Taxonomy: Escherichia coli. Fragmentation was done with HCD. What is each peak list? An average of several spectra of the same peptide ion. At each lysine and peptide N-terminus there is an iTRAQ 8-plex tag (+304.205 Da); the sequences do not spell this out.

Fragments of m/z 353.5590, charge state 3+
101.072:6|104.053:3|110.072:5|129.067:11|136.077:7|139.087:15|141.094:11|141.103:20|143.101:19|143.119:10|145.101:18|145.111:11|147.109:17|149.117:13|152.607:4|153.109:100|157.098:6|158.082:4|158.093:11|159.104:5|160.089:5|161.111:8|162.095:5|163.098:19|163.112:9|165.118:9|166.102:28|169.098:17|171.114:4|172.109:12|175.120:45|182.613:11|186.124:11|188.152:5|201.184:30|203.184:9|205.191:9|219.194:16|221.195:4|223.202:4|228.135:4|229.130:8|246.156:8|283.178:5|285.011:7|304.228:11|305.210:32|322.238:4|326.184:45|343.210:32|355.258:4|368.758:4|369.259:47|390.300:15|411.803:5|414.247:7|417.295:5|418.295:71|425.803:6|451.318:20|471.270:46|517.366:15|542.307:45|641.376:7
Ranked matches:
1. IVAGAPAR, probability 99%
Cleavages seen: 7 of 7
Protein: Glycerol dehydrogenase (gldA, P0A9S5)
Species: Escherichia coli
Residues the ladder does not order: none
Peak identities:
418.295 → b1
471.270 → y5
326.184 → y3-NH3
175.120 → y1
542.307 → y6
305.210 → cleaved tag
343.210 → y3
517.366 → b2
390.300 → a1
172.109 → y3++
158.093 → y1-NH3
229.130 → y2-NH3
246.156 → y2
641.376 → y7
414.247 → y4
228.135 → int(VAG)